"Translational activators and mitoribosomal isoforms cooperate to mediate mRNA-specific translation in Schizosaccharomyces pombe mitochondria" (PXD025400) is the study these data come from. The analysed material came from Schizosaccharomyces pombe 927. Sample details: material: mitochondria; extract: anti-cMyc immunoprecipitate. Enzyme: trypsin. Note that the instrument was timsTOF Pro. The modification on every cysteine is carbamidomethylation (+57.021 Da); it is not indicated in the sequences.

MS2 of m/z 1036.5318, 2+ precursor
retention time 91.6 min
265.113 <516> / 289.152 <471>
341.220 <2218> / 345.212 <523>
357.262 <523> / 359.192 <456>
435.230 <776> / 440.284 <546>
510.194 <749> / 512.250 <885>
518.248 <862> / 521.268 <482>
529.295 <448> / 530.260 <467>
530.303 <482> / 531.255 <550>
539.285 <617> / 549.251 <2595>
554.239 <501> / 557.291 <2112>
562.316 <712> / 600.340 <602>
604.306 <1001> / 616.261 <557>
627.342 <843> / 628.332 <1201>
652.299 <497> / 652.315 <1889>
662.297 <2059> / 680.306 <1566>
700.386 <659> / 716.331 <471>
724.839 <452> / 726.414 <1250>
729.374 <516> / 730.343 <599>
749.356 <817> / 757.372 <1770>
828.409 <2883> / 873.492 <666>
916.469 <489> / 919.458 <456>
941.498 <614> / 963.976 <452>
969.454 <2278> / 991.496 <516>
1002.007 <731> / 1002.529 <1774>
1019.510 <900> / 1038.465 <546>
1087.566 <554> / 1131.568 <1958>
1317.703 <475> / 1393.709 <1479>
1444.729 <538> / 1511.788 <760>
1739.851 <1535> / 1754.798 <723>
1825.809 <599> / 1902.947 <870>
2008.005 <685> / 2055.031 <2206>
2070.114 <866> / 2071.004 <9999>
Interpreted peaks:
m/z 341.220: y3
m/z 529.295: a5
m/z 539.285: b5-H2O
m/z 557.291: b5
m/z 627.342: y6
m/z 628.332: b6
m/z 726.414: y7
m/z 729.374: a7
m/z 757.372: b7
m/z 828.409: b8
m/z 873.492: y8
m/z 941.498: b9
m/z 1002.529: y9
m/z 1131.568: y10
m/z 1444.729: y13
Best hit: VLDQTAEALEEFVNTAPPK (almost certain, 99%)
Formula: C92H146N22O32 | Theoretical neutral mass: 2071.0474 Da | Error: +0.8 ppm | Share of listed intensity explained: 28% | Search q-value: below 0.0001 | Protein match: Phosphatidylethanolamine N-methyltransferase (cho2, O74787) | Protein positions: 636-654 | Protein's organism: Schizosaccharomyces pombe | Precursor neutral mass: 2071.049 Da
Likely also present: GLYTGGMPTLIGYSLQGCGK, 2+, precursor 1037.01. Ions: b7 680.306, y7 749.356, b10 991.496, y13 1393.709, y17 1739.851